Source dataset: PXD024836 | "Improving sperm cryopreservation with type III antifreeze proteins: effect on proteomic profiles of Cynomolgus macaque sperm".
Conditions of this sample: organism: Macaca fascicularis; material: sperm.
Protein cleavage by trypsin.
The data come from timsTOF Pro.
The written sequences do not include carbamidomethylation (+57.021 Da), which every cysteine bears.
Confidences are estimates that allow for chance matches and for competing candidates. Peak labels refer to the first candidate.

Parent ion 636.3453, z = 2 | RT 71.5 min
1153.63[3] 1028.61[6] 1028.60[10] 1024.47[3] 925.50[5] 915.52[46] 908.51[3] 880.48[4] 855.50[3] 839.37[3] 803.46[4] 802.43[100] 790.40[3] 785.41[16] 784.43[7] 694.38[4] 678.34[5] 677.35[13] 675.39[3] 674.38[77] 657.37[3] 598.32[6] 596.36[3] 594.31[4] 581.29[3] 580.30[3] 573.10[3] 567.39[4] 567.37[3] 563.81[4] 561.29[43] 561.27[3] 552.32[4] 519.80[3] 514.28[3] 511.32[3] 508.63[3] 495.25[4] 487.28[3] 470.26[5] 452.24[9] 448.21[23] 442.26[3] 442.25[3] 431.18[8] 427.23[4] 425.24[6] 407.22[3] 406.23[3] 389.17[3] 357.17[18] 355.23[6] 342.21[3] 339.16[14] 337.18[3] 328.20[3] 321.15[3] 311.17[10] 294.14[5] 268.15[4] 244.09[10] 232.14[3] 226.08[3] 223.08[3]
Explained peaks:
m/z 232.14: y2+
m/z 448.21: y4+
m/z 561.29: y5+
m/z 674.38: y6+
m/z 802.43: y7+
m/z 915.52: y8+
m/z 1028.60: y9+
m/z 244.09: b2+
m/z 357.17: b3+
m/z 470.26: b4+
m/z 598.32: b5+
m/z 431.18: y4-NH3+
m/z 784.43: y7-H2O+
m/z 785.41: y7-NH3+
m/z 226.08: b2-H2O+
m/z 339.16: b3-H2O+
m/z 452.24: b4-H2O+
m/z 580.30: b5-H2O+
m/z 581.29: b5-NH3+
m/z 908.51: b8-NH3+
m/z 442.26: a4+
Assignment: ENLLQLLTDGR
Est. probability: 99%
Modified residues: none | Precursor error: -9.5 ppm | Matched intensity: 70% | Bonds covered: 7 of 10 | Residues whose order the peaks leave open: E1-N2, T8-D9, G10-R11